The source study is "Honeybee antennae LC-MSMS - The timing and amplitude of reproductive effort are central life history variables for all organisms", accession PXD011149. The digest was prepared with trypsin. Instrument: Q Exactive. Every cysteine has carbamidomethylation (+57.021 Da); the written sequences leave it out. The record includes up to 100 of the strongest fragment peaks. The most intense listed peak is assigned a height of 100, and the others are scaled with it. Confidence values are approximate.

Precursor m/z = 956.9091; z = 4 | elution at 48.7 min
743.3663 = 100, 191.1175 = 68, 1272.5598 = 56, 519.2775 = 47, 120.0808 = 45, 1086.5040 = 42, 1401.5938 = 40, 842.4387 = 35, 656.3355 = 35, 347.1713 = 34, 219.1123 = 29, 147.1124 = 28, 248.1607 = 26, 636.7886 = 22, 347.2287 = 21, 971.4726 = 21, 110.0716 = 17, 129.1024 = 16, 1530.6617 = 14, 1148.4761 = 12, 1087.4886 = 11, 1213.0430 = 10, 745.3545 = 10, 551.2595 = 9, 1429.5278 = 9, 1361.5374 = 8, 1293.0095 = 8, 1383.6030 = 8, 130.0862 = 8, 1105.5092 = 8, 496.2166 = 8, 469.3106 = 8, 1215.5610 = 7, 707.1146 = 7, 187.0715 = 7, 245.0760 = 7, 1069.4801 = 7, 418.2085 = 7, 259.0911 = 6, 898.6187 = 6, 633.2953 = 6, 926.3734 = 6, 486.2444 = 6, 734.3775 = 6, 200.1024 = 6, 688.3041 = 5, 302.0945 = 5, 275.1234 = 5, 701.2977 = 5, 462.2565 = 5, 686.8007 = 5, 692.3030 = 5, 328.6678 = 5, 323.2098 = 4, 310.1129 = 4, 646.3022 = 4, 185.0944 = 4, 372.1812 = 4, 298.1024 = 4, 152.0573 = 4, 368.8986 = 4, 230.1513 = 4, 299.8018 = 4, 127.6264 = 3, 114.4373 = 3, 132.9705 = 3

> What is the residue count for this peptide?
34 residues long.

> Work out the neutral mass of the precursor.
The expression (m/z − 1.00728) × 4 evaluates to 3823.607 Da.

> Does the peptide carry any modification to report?
No modifications to list.

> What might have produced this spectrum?
- AFQANTTPHHHHVEENEEGEEEGEDEVSHGDVTK	99%

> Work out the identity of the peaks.
110.07 (imm. H), 120.08 (imm. F), 129.10 (y1-H2O), 130.09 (y1-NH3), 147.11 (y1), 187.07 (int(EG)), 191.12 (a2), 200.10 (int(QA)), 219.11 (b2), 230.15 (y2-H2O), 245.08 (int(ED)), 248.16 (y2), 259.09 (int(EE)), 275.12 (int(HH)), 310.11 (int(HGD)), 328.67 (y6²⁺), 347.17 (b3), 347.23 (y3), 372.18 (y7²⁺), 418.21 (b4), 462.26 (y4), 486.24 (y9²⁺), 519.28 (y5), 633.30 (b6), 636.79 (y12²⁺), 656.34 (y6), 692.30 (y13-H2O²⁺), 701.30 (y13²⁺), 743.37 (y7), 842.44 (y8), 971.47 (y9), 1069.48 (y10-NH3), 1086.50 (y10), 1087.49 (b10-H2O), 1105.51 (b10), 1215.56 (y11), 1272.56 (y12), 1361.54 (b24-NH3²⁺), 1383.60 (y13-H2O), 1401.59 (y13), 1530.66 (y14)

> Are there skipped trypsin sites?
None were missed.

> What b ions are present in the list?
b2, b3, b4, b6 and b10.